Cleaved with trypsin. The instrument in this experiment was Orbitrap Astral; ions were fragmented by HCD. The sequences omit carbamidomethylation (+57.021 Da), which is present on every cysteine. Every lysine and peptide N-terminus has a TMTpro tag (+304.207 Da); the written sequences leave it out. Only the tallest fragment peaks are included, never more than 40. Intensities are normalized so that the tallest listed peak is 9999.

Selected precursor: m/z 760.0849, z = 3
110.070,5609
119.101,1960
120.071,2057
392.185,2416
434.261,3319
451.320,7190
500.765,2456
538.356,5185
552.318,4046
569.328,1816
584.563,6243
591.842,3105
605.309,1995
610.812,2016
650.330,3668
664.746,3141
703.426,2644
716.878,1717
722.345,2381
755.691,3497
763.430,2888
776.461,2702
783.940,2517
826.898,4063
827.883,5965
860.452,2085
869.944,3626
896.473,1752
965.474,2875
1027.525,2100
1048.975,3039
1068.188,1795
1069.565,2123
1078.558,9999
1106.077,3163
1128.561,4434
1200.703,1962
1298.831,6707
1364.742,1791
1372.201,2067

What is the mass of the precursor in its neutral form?
It is 2277.233 Da, since (m/z − 1.00728) × 3 gives that value.

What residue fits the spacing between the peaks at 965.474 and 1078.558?
The difference is 113.084, which corresponds to leucine or isoleucine (L/I), residue mass 113.084.

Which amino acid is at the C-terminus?
Lysine (K)

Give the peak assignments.
y1 at 451.320, y2 at 538.356, y4 at 776.461, y7++ at 552.318, y8 at 1200.703, b1 at 434.261, b3 at 650.330, b4 at 763.430, b6 at 965.474, b7 at 1078.558, y8-H2O++ at 591.842, imm. H at 110.070

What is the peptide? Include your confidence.
ETN(+0.98)LDSLPLVDTHSK [0.98]